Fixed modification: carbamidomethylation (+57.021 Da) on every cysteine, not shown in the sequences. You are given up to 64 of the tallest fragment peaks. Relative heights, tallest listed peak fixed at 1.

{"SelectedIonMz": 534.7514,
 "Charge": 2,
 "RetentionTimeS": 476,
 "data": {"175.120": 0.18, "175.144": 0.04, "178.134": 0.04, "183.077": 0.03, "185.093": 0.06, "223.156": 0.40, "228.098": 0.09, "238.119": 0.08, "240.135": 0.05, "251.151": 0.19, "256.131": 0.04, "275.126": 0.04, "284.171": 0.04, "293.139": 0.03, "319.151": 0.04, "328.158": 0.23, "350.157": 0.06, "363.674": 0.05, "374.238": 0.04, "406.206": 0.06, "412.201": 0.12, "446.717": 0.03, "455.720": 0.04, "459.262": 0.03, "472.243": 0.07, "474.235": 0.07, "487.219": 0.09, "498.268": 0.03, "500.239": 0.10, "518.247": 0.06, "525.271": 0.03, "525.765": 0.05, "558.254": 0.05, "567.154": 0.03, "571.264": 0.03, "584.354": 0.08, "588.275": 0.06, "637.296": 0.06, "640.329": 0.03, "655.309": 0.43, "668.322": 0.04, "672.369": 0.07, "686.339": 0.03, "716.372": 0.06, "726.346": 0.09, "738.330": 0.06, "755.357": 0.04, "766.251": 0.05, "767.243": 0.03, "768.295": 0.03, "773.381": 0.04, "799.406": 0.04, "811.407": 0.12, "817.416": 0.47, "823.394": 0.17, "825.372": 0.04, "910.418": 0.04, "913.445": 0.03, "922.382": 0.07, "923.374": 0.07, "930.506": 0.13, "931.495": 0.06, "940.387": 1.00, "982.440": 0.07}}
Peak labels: 293.139 is y2 +HH, 350.157 is y3 +G, 487.219 is y4 +H, 558.254 is y5 +A, 655.309 is y6 +P, 328.158 is y6^2, 726.346 is y7 +A, 363.674 is y7^2, 823.394 is y8 +P, 412.201 is y8^2, 910.418 is y9 +S, 455.720 is y9^2, 913.445 is b10, 275.126 is y2-H2O, 446.717 is y9-H2O^2, 228.098 is b3-H2O, 238.119 is internal SPA-H2O, 240.135 is internal APA, 256.131 is internal SPA, 500.239 is internal PAHGH
Potential peptides:
1) ASSPAPAHGHH, probability 0.99
Modifications: none
Formula: C45H65N17O14
Matched intensity: 30%
Cleavages seen: 9 of 10
Protein match: ATP synthase membrane subunit 6.8PL (ATP5MJ, M3XT73)
Protein positions: 50-60
Precursor neutral mass: 1067.488 Da

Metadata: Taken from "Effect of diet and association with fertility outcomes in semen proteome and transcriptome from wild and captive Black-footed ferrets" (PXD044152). Sample organism: Mustela nigripes. Recorded for this sample: material: semen (pooled by diet group); method: C18 nanoLC 60 min, Orbitrap Exploris 480, data-dependent acquisition. The proteins were cleaved with trypsin.